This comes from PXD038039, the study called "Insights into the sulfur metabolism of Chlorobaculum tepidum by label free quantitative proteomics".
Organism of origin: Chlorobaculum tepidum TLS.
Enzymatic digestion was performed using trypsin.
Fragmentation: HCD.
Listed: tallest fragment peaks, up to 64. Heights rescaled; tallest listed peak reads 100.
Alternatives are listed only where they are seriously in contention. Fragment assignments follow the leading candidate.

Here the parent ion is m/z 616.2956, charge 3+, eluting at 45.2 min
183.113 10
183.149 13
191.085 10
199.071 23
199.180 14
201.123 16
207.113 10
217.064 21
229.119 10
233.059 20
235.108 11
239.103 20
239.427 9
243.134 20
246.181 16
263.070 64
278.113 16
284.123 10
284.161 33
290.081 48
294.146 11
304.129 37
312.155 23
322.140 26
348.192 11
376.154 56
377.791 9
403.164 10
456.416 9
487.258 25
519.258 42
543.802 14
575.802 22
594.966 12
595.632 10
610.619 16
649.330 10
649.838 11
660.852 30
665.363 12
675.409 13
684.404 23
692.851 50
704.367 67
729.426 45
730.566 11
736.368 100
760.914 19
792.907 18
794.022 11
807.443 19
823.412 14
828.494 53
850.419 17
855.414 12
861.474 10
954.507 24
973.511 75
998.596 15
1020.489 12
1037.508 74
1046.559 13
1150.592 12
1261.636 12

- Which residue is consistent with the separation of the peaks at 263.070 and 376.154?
  The peaks are 113.084 apart, matching leucine or isoleucine (L/I) with residue mass 113.084.

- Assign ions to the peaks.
  246.181 y2 +VK; 1037.508 y8; 519.258 y8^2; 1150.592 y9 +L; 575.802 y9^2; 649.330 y10^2 +F; 692.851 y11^2 +S; 736.368 y12^2 +S; 792.907 y13^2 +L; 850.419 y14^2 +D; 263.070 b2 +M(ox)D; 376.154 b3 +L; 973.511 y8-64; 1020.489 y8-17; 487.258 y8-64^2; 543.802 y9-64^2; 660.852 y11-64^2; 704.367 y12-64^2; 760.914 y13-64^2; 199.071 b2-64; 312.155 b3-64; 594.966 p-64^3; 610.619 p-17^3; 304.129 int(SSF-18); 322.140 int(SSF); 348.192 int(SFL)

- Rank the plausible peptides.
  {"M(ox)DLSSFLPFRDEM(ox)VK": "very high"}

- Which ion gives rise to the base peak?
  That peak, m/z 736.368, is y12^2: the last 12 residues (SSFLPFRDEMVK), charge 2+.

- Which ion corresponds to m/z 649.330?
  What appears at m/z 649.330 is y10^2, namely the last 10 residues (FLPFRDEMVK), charge 2+.